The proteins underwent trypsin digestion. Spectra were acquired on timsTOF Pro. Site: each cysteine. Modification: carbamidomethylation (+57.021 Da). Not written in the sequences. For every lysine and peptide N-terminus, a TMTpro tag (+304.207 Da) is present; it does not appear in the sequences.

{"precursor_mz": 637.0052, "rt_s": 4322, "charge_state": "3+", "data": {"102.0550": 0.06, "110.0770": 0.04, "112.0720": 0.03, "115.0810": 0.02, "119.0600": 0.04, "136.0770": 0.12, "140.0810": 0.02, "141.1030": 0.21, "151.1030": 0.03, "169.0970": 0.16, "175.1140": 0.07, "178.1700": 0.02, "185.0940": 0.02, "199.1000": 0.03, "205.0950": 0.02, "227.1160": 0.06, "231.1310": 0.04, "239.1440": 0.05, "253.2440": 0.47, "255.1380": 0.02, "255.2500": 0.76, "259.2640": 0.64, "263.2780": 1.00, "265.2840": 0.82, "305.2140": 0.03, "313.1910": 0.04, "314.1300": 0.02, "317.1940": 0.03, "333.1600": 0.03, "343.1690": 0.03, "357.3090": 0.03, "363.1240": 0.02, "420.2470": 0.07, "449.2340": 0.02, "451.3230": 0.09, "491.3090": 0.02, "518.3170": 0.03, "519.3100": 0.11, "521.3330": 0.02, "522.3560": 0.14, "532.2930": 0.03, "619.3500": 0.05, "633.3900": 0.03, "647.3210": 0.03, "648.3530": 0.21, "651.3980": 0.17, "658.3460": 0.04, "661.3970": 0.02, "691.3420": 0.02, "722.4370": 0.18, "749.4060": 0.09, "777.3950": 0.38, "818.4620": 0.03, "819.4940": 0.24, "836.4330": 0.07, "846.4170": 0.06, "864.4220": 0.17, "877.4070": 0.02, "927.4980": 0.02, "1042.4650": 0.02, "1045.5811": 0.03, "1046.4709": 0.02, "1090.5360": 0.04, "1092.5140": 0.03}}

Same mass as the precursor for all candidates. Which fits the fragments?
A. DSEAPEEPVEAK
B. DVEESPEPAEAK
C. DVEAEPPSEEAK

DVEESPEPAEAK, candidate B. In terms of matched b and y ions, the counts are 4 for A, 12 for B and 6 for C.

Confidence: very strong
Peak identities:
- 102.0550: immonium E
- 305.2140: whole tag
- 317.1940: y3-H2O++
- 420.2470: b1
- 451.3230: y1
- 491.3090: a2
- 519.3100: b2
- 522.3560: y2
- 633.3900: y3-H2O
- 648.3530: b3
- 651.3980: y3
- 722.4370: y4
- 777.3950: b4
- 819.4940: y5
- 836.4330: a5
- 846.4170: b5-H2O
- 864.4220: b5
- 1045.5811: y7
- 1090.5360: b7